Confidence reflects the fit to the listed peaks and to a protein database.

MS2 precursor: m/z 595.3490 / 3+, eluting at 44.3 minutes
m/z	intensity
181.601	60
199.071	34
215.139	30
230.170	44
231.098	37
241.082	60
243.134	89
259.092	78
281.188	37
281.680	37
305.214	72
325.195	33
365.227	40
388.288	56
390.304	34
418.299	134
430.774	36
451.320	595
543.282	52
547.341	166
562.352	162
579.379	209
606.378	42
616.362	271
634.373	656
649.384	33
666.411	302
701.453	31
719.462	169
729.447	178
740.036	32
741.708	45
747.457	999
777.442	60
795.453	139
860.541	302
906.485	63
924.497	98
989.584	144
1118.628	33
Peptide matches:
  (tmtpro)-IESIIEESQK(tmtpro) - 99%
Modifications: a TMTpro tag on the N-terminus and a TMTpro tag on K10
Formula: C66[13C]14H136N14[15N]4O26
Precursor error: +1.5 ppm
Explained intensity: 92%
Cleavages seen: 9 of 9
Source protein: WD repeat-containing protein 44 (Wdr44, Q6NVE8)
Residues: 64-73
Protein's organism: Mus musculus
Measured neutral mass: 1783.025 Da
Specificity: one end was not made by the enzyme
Order not fixed by the main ion series: none
Matched peaks:
215.139  int IE-CO
231.098  int EE-CO
241.082  int EE-H2O
243.134  int IE
259.092  int EE
281.680  y2-NH3++
305.214  intact tag
325.195  y3-NH3++
390.304  a1
418.299  b1
451.320  y1
547.341  b2
562.352  y2-NH3
579.379  y2
606.378  a3
616.362  b3-H2O
634.373  b3
649.384  y3-NH3
666.411  y3
719.462  a4
729.447  b4-H2O
747.457  b4
777.442  y4-H2O
795.453  y4
860.541  b5
906.485  y5-H2O
924.497  y5
989.584  b6
1118.628  b7

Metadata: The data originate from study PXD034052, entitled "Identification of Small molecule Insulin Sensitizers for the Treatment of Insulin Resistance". Organism: Mus musculus. Reduction, alkylation, SP3 cleanup, trypsin/Lys-C digestion, TMTpro-16plex labelling, pooling, basic pH reverse-phase fractionation (24 fractions, 12 analysed), stage-tip desalting, LC-MS/MS on Orbitrap Eclipse. Sample details: multiplex: pooled TMTpro-16plex channels of mixed experimental conditions. Digest: trypsin. The measurements used Orbitrap Eclipse as the mass spectrometer and HCD for fragmentation.